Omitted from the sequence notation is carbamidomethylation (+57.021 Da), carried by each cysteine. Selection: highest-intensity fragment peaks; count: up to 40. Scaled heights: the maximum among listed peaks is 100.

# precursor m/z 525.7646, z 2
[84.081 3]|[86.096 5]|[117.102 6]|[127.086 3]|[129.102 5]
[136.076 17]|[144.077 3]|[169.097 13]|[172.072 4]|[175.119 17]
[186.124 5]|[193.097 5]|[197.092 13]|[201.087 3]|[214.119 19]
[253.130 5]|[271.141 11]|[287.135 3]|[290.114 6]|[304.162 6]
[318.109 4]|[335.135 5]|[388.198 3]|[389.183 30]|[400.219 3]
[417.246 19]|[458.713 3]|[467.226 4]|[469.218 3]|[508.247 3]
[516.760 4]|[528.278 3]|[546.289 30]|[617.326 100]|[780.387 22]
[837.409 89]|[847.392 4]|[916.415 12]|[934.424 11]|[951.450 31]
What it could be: {"VNGYAEIER": 0.99}
Calculated mass: 1049.5142 Da | Error: +0.5 ppm | Bonds covered: 8 of 8 | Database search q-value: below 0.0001 | Measured neutral mass: 1049.515 Da | Order not fixed by the main ion series: none
Fragment annotation: 175.12 [y1+]; 304.16 [y2+]; 417.25 [y3+]; 546.29 [y4+]; 617.33 [y5+]; 780.39 [y6+]; 837.41 [y7+]; 951.45 [y8+]; 214.12 [b2+]; 271.14 [b3+]; 287.14 [y2-NH3+]; 400.22 [y3-NH3+]; 528.28 [y4-H2O+]; 934.42 [y8-NH3+]; 467.23 [y8-H2O++]; 197.09 [b2-NH3+]; 253.13 [b3-H2O+]; 186.12 [a2+]; 516.76 [p-H2O++]; 144.08 [int. NG-CO]; 172.07 [int. NG]; 201.09 [int. AE]; 335.14 [int. NGY]; 86.10 [immonium L/I]; 136.08 [immonium Y]

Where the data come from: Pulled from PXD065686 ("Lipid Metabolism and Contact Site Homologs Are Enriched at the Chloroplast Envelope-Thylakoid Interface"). Sample organism: Lathyrus oleraceus. Proteins were cut into peptides with trypsin. The spectra were recorded on Orbitrap Eclipse.